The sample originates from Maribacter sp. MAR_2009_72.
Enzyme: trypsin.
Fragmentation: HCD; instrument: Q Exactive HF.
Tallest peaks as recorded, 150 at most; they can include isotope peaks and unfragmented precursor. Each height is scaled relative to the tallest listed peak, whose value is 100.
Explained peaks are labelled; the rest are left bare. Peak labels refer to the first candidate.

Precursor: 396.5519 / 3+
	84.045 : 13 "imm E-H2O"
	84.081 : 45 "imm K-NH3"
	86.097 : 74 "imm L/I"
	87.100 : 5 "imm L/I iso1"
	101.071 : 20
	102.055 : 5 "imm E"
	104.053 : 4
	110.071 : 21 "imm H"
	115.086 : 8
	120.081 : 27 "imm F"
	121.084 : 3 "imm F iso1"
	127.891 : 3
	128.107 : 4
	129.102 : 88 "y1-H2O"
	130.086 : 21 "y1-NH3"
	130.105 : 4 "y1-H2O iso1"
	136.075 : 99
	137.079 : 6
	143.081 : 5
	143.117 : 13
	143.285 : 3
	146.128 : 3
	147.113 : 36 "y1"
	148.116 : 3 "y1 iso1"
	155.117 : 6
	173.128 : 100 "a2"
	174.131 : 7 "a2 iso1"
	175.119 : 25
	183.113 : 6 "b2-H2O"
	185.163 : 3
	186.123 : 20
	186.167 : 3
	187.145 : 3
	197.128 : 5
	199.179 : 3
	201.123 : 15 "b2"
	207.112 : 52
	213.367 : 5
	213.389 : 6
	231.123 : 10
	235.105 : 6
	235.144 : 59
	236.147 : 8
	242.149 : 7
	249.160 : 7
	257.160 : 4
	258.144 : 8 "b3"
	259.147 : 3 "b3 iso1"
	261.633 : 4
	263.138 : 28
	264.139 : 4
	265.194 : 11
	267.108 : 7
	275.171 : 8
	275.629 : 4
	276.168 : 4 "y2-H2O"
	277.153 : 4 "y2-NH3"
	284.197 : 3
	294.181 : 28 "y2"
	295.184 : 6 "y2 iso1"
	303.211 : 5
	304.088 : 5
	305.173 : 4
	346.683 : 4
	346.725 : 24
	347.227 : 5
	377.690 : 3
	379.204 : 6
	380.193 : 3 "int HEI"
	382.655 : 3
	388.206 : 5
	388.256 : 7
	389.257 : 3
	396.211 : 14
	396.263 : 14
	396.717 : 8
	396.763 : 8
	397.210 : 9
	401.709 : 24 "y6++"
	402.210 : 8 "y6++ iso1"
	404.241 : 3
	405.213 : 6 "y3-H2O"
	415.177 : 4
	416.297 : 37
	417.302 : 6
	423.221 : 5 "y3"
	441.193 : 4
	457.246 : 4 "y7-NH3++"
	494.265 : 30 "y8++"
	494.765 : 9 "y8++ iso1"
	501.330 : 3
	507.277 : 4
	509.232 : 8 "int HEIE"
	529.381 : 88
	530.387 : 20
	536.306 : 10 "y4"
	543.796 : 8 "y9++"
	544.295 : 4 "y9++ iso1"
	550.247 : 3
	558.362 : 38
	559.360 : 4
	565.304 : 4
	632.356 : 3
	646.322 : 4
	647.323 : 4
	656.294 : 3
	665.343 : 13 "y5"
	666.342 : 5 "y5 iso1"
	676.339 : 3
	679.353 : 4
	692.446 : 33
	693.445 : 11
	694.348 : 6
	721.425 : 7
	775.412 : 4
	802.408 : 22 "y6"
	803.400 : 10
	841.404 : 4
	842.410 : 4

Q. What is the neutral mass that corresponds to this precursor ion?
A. The m/z less the proton mass (1.00728), all multiplied by 3, is 1186.634 Da.

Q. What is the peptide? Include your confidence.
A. TVGKHEIEFK (prob. 99%)

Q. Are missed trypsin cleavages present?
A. The enzyme failed to cut after K4, giving a count of 1.